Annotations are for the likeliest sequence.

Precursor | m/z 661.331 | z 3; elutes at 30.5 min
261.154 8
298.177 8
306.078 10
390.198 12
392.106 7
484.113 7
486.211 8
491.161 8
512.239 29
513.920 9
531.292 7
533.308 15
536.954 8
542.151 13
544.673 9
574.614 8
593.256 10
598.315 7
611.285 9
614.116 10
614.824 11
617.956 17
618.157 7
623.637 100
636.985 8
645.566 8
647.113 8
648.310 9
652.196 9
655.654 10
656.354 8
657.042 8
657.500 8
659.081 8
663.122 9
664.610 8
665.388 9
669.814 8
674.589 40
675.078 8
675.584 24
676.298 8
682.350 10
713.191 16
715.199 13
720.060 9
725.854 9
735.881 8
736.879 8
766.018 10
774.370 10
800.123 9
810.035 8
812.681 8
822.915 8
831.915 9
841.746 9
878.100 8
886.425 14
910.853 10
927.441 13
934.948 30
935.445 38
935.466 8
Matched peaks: 261.15 is y2 | 390.20 is y3 | 512.24 is b5 | 623.64 is y16+++ | 655.65 is p-NH3+++ | 735.88 is y12++ | 886.43 is y15++ | 934.95 is y16++ | 935.45 is y16++ isotope
Assignment: LPGDELYVKDSDFLEKN
Probability correct: 90%
PTMs: none | Explained intensity: 31% | Backbone bonds with an ion: 5 of 16 | Protein match: Acyl-coenzyme A diphosphatase NUDT19 (Nudt19, P11930) | Protein positions: 285-301 | Taxon: Mus musculus | Order not fixed by the main ion series: G3-E5, L6-L14, K16-N17

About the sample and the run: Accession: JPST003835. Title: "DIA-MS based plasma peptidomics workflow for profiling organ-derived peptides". The sample under study is from Mus musculus. Endogenous peptide extraction from mouse plasma (6 µL equivalent) and organs (400 µg equivalent); timsTOF HT LC-MS with DDA and DIA acquisition; some liver DDA runs compare precursor charge ranges 1-5 and 2-5. Experimental condition: material: kidney; extract: endogenous peptide extract. The peptides under study were measured in the absence of a protease digestion step. These spectra were measured on timsTOF HT.